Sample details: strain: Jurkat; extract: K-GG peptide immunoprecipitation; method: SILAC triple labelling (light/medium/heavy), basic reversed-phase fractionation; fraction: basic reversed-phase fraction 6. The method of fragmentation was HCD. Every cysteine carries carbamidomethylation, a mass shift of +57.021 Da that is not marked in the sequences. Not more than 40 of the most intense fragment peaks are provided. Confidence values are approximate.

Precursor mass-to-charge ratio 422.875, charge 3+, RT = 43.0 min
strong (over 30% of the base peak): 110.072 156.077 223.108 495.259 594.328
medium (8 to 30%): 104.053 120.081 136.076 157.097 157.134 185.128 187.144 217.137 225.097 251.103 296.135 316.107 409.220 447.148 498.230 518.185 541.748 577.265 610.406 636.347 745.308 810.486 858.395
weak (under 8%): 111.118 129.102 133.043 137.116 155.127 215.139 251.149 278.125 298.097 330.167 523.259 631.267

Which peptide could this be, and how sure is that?
LASHLNLAMCH
Certainty: confident

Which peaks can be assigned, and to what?
104.053 (imm M); 110.072 (imm H); 133.043 (imm C(cam)); 156.077 (y1+); 157.134 (a2+); 185.128 (b2+); 225.097 (int(SH)); 251.149 (int(HL)); 278.125 (int(ASH-H2O)); 296.135 (int(ASH)); 298.097 (y2-H2O+); 316.107 (y2+); 409.220 (b4+); 447.148 (y3+); 498.230 (y8++); 518.185 (y4+); 541.748 (y9++); 577.265 (y10++); 631.267 (y5+); 636.347 (b6+); 745.308 (y6+); 858.395 (y7+)

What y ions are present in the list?
y1, y2, y3, y4, y5, y6, y7, y8, y9 and y10.